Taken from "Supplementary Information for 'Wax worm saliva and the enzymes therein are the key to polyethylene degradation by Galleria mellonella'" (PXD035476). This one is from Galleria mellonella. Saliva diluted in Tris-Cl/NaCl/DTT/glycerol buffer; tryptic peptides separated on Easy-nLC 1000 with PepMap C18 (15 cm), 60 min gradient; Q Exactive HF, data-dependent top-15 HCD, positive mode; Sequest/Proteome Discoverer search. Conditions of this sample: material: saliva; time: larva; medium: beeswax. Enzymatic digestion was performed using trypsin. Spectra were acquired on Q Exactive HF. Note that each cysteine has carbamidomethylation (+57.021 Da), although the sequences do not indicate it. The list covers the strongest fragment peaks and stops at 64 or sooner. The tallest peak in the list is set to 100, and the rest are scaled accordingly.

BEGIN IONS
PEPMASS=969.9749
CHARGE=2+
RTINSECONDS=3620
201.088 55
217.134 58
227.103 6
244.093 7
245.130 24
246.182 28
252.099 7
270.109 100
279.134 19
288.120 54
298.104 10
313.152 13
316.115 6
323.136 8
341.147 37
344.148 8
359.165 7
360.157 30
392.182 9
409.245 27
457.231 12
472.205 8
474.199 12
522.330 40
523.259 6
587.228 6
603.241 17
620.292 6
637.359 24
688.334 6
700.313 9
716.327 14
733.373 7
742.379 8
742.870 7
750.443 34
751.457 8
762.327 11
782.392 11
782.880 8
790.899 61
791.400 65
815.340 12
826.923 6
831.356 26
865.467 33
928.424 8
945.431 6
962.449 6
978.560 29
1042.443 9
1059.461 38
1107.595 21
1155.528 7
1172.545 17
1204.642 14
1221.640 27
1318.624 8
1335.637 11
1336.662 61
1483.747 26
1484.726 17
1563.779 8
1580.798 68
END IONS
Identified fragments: 246.182: y2, 409.245: y3, 522.330: y4, 637.359: y5, 750.443: y6, 865.467: y7, 978.560: y8, 1107.595: y9, 1221.640: y10, 1336.662: y11, 1483.747: y12, 742.379: y12 2+, 1580.798: y13, 790.899: y13 2+, 201.088: b2, 288.120: b3, 733.373: y12-H2O 2+, 1563.779: y13-NH3, 782.392: y13-NH3 2+, 270.109: b3-H2O, 341.147: b4-H2O, 217.134: int(PF-CO), 244.093: int(NE), 245.130: int(PF), 344.148: int(DLD), 360.157: int(PFN(deam)), 392.182: int(DLY), 457.231: int(LDLD), 472.205: int(N(deam)NEL), 474.199: int(PFN(deam)N), 603.241: int(PFN(deam)NE), 716.327: int(PFN(deam)NEL), 791.400: y13 2+ isotope
Ranking:
1. AESAPFN(deam)NELDLDLYVK, probability 0.95
PTMs: deamidation on N7
Molecular formula: C87H131N19O31
Error: +4.8 ppm
Bonds covered: 14 of 16
Protein: Apolipophorin isoform X1 (LOC113521068, A0A6J1X726)
Location: 728-744
Neutral mass: 1937.935 Da
Residues the ladder does not order: A1-E2, V16-K17